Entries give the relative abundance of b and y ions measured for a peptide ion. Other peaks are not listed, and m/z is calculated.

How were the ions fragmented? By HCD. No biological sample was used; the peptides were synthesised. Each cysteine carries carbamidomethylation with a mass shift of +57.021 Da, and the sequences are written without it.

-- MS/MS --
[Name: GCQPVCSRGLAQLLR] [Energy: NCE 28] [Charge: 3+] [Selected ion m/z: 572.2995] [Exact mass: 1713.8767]
         m/z         相対強度           帰属
--------------------------------------
     685.390          100        y12²⁺
     749.420           36        y13²⁺
     218.059           11           b2
     587.330            6        y10²⁺
     346.118            3           b3
     636.864            3        y11²⁺
     507.314            2         y9²⁺

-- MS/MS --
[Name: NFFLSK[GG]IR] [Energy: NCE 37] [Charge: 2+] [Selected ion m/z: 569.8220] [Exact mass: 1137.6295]
         m/z         相対強度           帰属
--------------------------------------
     877.525          100           y6
     730.457           84           y5
     617.373           70           y4
     409.187           25           b3
     262.119           23           b2
     175.119           14           y1
     530.341           11           y3
     288.203            8           y2
    1024.594            3           y7

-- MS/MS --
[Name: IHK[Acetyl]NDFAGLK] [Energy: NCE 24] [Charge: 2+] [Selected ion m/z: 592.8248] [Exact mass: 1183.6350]
         m/z         相対強度           帰属
--------------------------------------
     536.283          100         y9²⁺
     934.499           70           y8
     251.150           41           b2
     764.394           18           y7
     147.113           14           y1
     421.256           12           b3
     535.324           11           y5
    1038.537           10           b9
     925.453            9           b8
     317.218            8           y3
     650.326            7           b5
     868.431            7           b7
     388.255            4           y4
     797.394            3           b6
     260.197            2           y2
    1071.558            2           y9
     463.230            1         b8²⁺
     467.753            1         y8²⁺